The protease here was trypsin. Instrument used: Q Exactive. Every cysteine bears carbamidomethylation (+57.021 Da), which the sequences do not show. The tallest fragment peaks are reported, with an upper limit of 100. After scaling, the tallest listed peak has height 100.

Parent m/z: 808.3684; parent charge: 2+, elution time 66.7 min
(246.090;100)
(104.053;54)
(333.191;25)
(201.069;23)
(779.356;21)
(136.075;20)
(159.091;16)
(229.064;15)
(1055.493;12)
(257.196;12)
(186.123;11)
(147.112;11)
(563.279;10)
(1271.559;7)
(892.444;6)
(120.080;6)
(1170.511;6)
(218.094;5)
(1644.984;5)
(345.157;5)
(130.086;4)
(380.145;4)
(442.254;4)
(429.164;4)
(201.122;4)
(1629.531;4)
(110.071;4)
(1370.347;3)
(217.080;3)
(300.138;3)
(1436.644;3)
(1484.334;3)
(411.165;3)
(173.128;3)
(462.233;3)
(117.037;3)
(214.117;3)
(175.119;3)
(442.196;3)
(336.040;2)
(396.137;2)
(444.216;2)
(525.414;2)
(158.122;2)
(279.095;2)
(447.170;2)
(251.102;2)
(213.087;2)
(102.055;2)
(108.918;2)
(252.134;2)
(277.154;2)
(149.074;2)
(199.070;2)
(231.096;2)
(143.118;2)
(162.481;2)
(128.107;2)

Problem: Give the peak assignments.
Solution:
- y1 +K, 147.112
- y2 +W, 333.191
- y3 +E, 462.233
- y4 +T, 563.279
- y6 +SE, 779.356
- y7 +L, 892.444
- y8 +Y, 1055.493
- y10 +TD, 1271.559
- b2 +MN, 246.090
- b3 +V, 345.157
- y1-NH3, 130.086
- y3-H2O, 444.216
- b2-NH3, 229.064
- a2, 218.094
- internal-VT-CO, 173.128
- internal-NV-CO, 186.123
- internal-TD-H2O, 199.070
- internal-VT, 201.122
- internal-ET-H2O, 213.087
- internal-NV, 214.117
- internal-TD, 217.080
- internal-ET, 231.096
- internal-DY-CO, 251.102
- internal-YL, 277.154
- internal-DY, 279.095
- internal-TDY, 380.145
- internal-SETE, 447.170
- imm(E), 102.055
- imm(M), 104.053
- imm(Y), 136.075
- imm(W), 159.091

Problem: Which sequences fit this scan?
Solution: MNVTDYLSETEWK
Match confidence: confident, 99%
Runners-up: none found

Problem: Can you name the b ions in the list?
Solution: b2 and b3.

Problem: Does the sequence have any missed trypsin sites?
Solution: Count: 0.

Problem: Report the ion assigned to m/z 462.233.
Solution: Identity of m/z 462.233: y3 - the last 3 residues (EWK), charge 1+.

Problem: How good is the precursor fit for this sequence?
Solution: Theoretical m/z = 808.3691, thus error = -0.8 ppm.